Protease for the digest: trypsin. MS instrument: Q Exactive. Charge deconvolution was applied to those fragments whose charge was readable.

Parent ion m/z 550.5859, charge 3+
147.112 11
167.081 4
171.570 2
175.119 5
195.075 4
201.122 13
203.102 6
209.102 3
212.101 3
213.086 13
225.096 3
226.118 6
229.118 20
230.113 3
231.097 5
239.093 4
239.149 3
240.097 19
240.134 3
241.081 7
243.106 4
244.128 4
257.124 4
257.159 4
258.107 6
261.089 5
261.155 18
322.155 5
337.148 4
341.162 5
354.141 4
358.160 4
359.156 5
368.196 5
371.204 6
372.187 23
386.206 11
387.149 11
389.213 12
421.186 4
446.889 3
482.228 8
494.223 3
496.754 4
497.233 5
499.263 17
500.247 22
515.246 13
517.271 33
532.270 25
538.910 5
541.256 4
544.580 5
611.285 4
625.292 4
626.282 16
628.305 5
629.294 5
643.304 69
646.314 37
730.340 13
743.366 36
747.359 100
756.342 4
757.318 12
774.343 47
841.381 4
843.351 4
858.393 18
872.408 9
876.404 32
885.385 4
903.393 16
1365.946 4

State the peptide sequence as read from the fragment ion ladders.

The precursor m/z of 550.5859 at charge 3+ translates to a neutral mass of 1648.736 Da.

y series, C-terminal residue first, counted from water plus a proton (19.018):
y1 147.112: +128.094 = K
y2 261.155: +114.043 = N
y3 389.213: +128.058 = Q
y4 517.271: +128.058 = Q
y5 646.314: +129.043 = E
y6 747.359: +101.045 = T
y7 876.404: +129.045 = E
How far from the last y ion to MH+? 773.34 = a gap, left open

b series, reading in from the N-terminus, initial value a proton (1.007):
b2 257.159: +256.152 = possibly K + Q (order not shown)
b3 386.206: +129.047 = E
b4 515.246: +129.040 = E
b5 643.304: +128.058 = Q
b6 774.343: +131.039 = M
b7 903.393: +129.050 = E

Together the steps give [256.152 Da]EEQMETEQQNK, with each open stretch written as its mass.

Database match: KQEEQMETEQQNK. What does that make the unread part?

256.152 = KQ (calculated 256.154)
Calculated mass 1648.736 Da; observed 1648.736 Da.

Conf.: firm
Explained peaks: y_1 147.11, y_2 261.16, y_3 389.21, y_4 517.27, y_5 646.31, y_6 747.36, y_7 876.40, b_2 257.16, b_3 386.21, b_4 515.25, b_5 643.30, b_5++ 322.16, b_6 774.34, b_7 903.39, y_2-NH3 244.13, y_3-H2O 371.20, y_3-NH3 372.19, y_4-H2O 499.26, y_4-NH3 500.25, y_5-H2O 628.31, y_5-NH3 629.29, y_6-NH3 730.34, y_7-H2O 858.39, b_2-H2O 239.15, b_2-NH3 240.13, b_3-H2O 368.20, b_4-H2O 497.23, b_5-H2O 625.29, b_5-NH3 626.28, b_6-NH3 757.32, b_7-H2O 885.39, precursor-H2O+++ 544.58, internal-ET-CO 203.10, internal-ET-H2O 213.09, internal-QE-CO 230.11, internal-ET 231.10, internal-QE-H2O 240.10, internal-QN 243.11, internal-QQ 257.12, internal-QE 258.11, internal-ME 261.09, internal-TEQ 359.16, internal-QEE 387.15